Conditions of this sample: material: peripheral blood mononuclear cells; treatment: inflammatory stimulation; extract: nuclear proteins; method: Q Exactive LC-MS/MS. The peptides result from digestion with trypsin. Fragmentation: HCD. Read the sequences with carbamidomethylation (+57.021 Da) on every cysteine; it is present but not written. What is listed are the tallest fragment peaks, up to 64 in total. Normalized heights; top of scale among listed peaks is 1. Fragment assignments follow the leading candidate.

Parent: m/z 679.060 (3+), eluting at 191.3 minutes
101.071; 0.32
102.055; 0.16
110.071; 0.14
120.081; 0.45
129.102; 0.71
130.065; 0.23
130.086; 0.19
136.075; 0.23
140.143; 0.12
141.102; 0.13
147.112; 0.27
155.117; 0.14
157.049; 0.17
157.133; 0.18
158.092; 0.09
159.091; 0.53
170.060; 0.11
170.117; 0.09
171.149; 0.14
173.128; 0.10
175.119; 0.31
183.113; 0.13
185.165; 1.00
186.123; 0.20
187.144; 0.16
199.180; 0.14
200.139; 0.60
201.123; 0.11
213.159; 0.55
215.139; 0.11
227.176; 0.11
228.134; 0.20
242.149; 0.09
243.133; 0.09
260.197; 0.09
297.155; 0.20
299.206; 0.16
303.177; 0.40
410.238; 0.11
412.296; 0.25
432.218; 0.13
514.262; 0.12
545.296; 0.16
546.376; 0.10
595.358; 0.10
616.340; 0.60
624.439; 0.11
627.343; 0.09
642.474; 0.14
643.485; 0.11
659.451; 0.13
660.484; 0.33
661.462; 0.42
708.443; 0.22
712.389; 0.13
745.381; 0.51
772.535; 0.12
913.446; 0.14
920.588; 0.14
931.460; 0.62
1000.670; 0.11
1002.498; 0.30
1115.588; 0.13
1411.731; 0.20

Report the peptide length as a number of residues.
The peptide is 18 residues long.

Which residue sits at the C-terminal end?
R (arginine).

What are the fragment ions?
m/z 175.119: y1
m/z 303.177: y2
m/z 432.218: y3
m/z 616.340: y5
m/z 745.381: y6
m/z 931.460: y7
m/z 1002.498: y8
m/z 1115.588: y9
m/z 1411.731: y12
m/z 213.159: b2
m/z 624.439: b6
m/z 920.588: b9
m/z 158.092: y1-NH3
m/z 913.446: y7-H2O
m/z 185.165: a2
m/z 186.123: int GK
m/z 215.139: int LE-CO
m/z 242.149: int QL
m/z 243.133: int LE
m/z 297.155: int PAQ
m/z 299.206: int IGK
m/z 410.238: int LPAQ
m/z 101.071: immonium Q
m/z 102.055: immonium E
m/z 159.091: immonium W

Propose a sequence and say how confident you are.
#1 LVIGKLPAQLAWEALEQR (confidence 99%)